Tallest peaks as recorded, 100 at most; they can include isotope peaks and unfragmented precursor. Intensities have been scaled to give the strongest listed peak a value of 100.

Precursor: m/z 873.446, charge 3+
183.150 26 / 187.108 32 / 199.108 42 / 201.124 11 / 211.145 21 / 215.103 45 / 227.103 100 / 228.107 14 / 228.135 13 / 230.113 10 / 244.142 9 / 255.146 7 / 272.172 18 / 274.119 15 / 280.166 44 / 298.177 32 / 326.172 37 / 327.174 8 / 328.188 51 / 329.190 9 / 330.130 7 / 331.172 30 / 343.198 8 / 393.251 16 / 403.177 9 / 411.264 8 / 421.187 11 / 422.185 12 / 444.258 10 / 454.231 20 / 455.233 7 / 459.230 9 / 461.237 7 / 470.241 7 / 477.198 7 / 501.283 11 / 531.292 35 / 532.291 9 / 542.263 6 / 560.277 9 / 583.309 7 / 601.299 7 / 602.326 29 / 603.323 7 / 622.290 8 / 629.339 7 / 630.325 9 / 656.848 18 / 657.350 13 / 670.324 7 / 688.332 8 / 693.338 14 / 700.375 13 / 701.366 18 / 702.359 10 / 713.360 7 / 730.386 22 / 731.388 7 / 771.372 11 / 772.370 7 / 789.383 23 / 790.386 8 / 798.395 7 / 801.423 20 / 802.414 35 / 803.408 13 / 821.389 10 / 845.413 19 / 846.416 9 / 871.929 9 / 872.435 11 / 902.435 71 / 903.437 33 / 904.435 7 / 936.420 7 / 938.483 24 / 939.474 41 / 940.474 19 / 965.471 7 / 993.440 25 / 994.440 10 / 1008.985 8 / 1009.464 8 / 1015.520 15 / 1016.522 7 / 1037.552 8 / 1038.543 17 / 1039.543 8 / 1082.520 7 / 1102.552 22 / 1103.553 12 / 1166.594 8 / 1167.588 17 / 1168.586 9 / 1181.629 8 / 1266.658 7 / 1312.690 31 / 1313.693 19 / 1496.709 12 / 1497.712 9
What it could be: none found
Precursor neutral mass: 2617.316 Da

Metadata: Protease for the digest: trypsin. How were the spectra acquired? On Q Exactive HF, using HCD.